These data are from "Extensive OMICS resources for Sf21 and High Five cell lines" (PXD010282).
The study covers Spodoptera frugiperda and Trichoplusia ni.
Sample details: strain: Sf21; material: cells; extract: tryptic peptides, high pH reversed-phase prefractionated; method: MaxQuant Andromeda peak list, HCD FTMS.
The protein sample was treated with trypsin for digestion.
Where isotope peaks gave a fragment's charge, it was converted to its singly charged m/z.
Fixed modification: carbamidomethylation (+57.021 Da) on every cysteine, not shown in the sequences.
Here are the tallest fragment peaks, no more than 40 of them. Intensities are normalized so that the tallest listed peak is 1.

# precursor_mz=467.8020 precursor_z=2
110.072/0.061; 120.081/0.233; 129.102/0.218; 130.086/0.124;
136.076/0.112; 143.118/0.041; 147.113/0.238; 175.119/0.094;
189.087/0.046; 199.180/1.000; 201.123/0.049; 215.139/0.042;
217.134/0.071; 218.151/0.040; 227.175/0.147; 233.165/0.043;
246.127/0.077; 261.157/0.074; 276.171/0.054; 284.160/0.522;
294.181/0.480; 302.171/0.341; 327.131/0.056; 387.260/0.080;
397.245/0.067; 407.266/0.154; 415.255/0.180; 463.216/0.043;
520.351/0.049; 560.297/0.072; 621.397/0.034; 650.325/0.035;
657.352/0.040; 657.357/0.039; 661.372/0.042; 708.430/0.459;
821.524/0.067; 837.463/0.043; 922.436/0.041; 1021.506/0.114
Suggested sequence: LISTLIFK, probability 0.99
Chemical formula: C46H79N9O11
Monoisotopic mass: 933.5899 Da
Backbone bonds with an ion: 6 of 7
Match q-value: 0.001
Species: Spodoptera frugiperda
Matched peaks: 120.081 = imm(F) | 129.102 = y1-H2O | 130.086 = y1-NH3 | 147.113 = y1 | 189.087 = ST internal | 199.180 = a2 | 201.123 = IS internal | 215.139 = TL internal | 227.175 = b2 | 276.171 = y2-H2O | 284.160 = IST-H2O internal | 294.181 = y2 | 302.171 = IST internal | 387.260 = a4 | 397.245 = b4-H2O | 407.266 = y3 | 415.255 = b4 | 520.351 = y4 | 621.397 = y5 | 708.430 = y6